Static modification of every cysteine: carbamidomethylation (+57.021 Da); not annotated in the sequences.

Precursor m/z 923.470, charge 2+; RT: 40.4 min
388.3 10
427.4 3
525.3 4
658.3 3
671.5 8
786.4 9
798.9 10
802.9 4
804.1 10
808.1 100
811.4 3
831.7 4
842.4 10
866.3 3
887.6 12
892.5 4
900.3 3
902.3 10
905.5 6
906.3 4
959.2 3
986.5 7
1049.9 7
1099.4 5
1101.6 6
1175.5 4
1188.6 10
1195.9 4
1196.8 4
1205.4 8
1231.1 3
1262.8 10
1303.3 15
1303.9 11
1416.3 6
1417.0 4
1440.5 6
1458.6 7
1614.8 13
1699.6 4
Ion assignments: [(808.1, "y16++"), (1614.8, "y16"), (887.6, "y9"), (842.4, "b8-H2O"), (1188.6, "y12"), (798.9, "y16-H2O++"), (388.3, "y4"), (786.4, "y8"), (671.5, "y7"), (986.5, "y10"), (1458.6, "b14"), (1101.6, "y11"), (1440.5, "b14-H2O"), (1699.6, "b17"), (525.3, "b5-H2O"), (1175.5, "b11"), (658.3, "b6"), (959.2, "b9")]
Shortlist: {"CAPTLDSDVTDALVGALK": "99%"}
Mods: only the fixed ones; Monoisotopic mass: 1844.9190 Da; Bonds covered: 9 of 17; Protein match: Dihydrolipoyl dehydrogenase (Q04933); Protein's organism: Trypanosoma brucei; Stretches of unproven order: C1-A2, P3-D6, A12-V14, G15-L17

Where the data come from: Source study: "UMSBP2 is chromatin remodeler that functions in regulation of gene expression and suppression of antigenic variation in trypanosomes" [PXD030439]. Sample: Trypanosoma brucei. Recorded for this sample: material: cell lysate; treatment: affinity pull-down with TbUMSBP2 bait; extract: high-salt eluate, SDS-PAGE gel band, tryptic digest. Proteolysis was carried out with trypsin. Peptides were fragmented with CID and the spectra were recorded on LTQ Orbitrap. Fragments were measured at unit resolution, so match them within 0.5 m/z.